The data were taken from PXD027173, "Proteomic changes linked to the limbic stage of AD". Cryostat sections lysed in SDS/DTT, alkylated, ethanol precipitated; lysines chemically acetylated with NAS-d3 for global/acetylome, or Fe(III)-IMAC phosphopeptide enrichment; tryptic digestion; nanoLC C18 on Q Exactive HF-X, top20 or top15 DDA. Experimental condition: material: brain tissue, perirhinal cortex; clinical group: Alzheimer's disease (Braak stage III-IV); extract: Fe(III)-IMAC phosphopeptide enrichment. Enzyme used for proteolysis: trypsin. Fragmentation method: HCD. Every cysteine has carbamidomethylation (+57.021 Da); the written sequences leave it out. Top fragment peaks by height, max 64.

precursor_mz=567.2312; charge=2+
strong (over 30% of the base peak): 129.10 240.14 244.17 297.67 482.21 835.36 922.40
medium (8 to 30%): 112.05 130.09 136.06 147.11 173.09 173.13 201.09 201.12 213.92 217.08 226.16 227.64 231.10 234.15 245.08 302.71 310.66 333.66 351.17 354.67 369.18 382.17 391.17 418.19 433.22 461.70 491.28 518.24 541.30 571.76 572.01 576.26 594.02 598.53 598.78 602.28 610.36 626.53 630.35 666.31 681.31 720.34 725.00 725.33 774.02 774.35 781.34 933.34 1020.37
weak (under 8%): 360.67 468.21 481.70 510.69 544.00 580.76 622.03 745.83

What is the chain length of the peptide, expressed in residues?
It contains 10 residues.

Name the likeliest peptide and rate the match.
LSDS[+79.9663]CGSISK - near certain, 98%

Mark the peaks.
{"y1-18": 129.10, "y8-98": 835.36, "y9-98": 922.40, "y2": 234.15, "y8-98^2": 418.19, "a2": 173.13, "y9": 1020.37, "y1": 147.11, "b2": 201.12, "precursor-98^2": 518.24, "y7-98": 720.34, "y5": 491.28, "y8": 933.34, "y1-17": 130.09, "y9-98^2": 461.70, "y9^2": 510.69, "y7-98^2": 360.67}